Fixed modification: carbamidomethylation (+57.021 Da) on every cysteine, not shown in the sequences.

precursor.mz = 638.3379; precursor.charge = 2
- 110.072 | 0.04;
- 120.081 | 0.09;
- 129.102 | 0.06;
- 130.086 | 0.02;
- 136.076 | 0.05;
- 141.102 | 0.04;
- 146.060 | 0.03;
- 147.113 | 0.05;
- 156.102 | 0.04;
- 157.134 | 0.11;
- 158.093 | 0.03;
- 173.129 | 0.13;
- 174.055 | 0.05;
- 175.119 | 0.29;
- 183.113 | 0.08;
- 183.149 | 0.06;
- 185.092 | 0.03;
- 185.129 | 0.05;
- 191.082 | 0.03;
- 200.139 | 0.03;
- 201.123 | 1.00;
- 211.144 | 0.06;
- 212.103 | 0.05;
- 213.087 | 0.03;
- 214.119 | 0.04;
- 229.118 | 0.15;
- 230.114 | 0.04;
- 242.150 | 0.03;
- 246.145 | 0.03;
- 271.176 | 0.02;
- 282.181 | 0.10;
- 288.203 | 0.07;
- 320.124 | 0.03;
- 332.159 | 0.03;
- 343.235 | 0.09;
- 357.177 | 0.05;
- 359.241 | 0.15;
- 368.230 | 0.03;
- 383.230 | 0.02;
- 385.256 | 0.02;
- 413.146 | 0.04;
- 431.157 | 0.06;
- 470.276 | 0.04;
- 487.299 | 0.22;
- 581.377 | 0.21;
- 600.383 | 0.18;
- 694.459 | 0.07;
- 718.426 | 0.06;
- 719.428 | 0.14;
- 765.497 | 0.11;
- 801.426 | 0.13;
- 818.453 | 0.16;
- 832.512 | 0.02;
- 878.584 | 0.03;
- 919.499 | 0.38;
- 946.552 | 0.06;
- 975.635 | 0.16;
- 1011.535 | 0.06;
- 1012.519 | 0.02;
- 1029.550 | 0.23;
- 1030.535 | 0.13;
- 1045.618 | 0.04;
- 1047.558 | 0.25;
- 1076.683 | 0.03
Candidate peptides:
1) DIQTW[+31.9898]IQAIR (prob. 90%)
PTMs: dioxidation on W5; Theoretical neutral mass: 1274.6619 Da; Precursor error: -0.5 ppm; Bond coverage: 8 of 9; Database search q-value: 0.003; Neutral mass: 1274.661 Da; Residues whose order the peaks leave open: D1-I2
Interpreted peaks: a2 at 201.123, y7 at 919.499, y1 at 175.119, y8 at 1047.558, y8-H2O at 1029.550, y4 at 487.299, y5 at 600.383, y6 at 818.453, y3 at 359.241, b2 at 229.118, y6-NH3 at 801.426, y8-NH3 at 1030.535, internal-AI-CO at 157.134, y2 at 288.203, internal-QT-H2O at 212.103, b3 at 357.177, internal-AI at 185.129, y4-NH3 at 470.276, internal-QT at 230.114, internal-TW[+31.9898] at 320.124, y1-NH3 at 158.093, internal-W[+31.9898]I at 332.159, internal-IQ at 242.150, y2-NH3 at 271.176

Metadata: Species in the dataset: Spodoptera frugiperda and Trichoplusia ni. Sample details: strain: Sf21; material: cells; extract: tryptic peptides, high pH reversed-phase prefractionated; method: MaxQuant Andromeda peak list, HCD FTMS. The proteins were cleaved with trypsin. Where isotope peaks gave a fragment's charge, it was converted to its singly charged m/z.